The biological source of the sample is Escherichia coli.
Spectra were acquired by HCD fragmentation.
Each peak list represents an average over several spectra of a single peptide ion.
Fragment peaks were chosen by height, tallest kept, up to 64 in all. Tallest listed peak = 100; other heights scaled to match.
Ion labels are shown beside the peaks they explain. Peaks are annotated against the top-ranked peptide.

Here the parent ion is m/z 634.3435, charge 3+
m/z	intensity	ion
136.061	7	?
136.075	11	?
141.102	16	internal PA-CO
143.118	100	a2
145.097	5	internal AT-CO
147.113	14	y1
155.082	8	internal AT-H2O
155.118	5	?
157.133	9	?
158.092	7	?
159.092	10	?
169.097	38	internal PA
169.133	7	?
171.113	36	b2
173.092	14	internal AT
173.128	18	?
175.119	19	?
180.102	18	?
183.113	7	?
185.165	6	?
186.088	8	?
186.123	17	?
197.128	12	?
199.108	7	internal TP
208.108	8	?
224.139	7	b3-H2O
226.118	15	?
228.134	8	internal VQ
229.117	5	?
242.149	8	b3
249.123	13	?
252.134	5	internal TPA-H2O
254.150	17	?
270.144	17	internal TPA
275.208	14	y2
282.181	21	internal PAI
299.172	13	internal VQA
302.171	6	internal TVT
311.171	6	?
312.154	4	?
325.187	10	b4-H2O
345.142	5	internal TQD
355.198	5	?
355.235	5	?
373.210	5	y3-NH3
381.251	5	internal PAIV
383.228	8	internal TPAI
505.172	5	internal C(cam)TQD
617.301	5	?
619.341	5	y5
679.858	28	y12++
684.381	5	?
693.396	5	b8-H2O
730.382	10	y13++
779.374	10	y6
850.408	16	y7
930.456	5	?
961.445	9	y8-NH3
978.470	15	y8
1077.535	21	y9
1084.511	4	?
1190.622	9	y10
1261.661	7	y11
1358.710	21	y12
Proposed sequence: GIATVTPAIVQAC(cam)TQDKK - 0.99
PTMs: carbamidomethylation on C13
Calculated monoisotopic mass: 1900.0088 Da